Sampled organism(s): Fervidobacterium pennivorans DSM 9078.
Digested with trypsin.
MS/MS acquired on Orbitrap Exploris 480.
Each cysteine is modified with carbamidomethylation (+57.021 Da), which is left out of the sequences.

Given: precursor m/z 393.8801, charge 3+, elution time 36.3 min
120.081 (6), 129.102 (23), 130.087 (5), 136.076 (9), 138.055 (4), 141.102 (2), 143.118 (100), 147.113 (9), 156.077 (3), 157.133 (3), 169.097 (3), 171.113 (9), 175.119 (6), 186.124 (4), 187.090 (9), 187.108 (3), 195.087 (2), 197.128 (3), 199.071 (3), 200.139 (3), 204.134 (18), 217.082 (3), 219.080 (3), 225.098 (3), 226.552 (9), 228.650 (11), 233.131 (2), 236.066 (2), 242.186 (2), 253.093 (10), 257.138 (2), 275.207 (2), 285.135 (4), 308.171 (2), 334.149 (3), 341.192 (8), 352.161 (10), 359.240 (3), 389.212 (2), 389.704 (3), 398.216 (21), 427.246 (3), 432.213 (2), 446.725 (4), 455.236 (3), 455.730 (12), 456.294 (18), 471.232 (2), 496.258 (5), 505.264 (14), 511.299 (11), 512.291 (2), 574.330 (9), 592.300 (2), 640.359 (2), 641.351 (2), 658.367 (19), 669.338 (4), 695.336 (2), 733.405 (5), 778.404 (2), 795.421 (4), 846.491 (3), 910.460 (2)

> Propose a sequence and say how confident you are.
GIVDHFGLHGK [near certain]

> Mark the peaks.
a2 (143.118); y1-H2O (129.102); y7(2+) (398.216); y6 (658.367); y2 (204.134); y9(2+) (505.264); y8(2+) (455.730); y5 (511.299); internal DH (253.093); internal VDH (352.161); y1 (147.113); b2 (171.113); y3 (341.192); Imm-F (120.081); y1-NH3 (130.087); y9-H2O(2+) (496.258); y8-H2O(2+) (446.725); y7 (795.421); b6 (669.338); y2-H2O (186.124); internal HF (285.135); y7-NH3(2+) (389.704); internal DH-CO (225.098); y2-NH3 (187.108); internal GLH (308.171); y8 (910.460); y7-NH3 (778.404); internal HF-CO (257.138); internal HG (195.087); a3 (242.186)

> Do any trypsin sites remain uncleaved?
Count: 0.

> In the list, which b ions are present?
b2 and b6.

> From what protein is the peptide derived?
8-amino-7-ketopelargonate synthase (Ferpe_1636, H9UDV1), residues 223 to 233.

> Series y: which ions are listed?
y1, y2, y3, y5, y6, y7, y8 and y9.